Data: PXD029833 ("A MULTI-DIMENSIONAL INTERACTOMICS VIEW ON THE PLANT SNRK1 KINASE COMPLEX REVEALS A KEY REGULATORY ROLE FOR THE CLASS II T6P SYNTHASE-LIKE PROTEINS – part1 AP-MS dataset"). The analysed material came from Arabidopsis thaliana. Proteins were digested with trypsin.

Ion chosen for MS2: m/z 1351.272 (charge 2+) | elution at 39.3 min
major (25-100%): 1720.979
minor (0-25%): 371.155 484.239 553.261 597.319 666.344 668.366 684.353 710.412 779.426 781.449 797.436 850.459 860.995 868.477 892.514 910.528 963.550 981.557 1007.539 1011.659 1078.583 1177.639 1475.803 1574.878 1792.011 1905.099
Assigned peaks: 1011.659: y10+, 1720.979: y17+, 860.995: y17++, 1792.011: y18+ +A, 1905.099: y19+ +L, 684.353: b7+, 797.436: b8+ +I, 910.528: b9+ +L, 981.557: b10+ +A, 553.261: b6-H2O+, 666.344: b7-H2O+, 779.426: b8-H2O+, 892.514: b9-H2O+, 963.550: b10-H2O+, 371.155: int PASD, 484.239: int PASDL, 597.319: int PASDLI
First choice: SLPASDLILAPPVSVDDLALAVINAVK
Confidence: 60%
Alternative assignments: anything else (prob. 40%)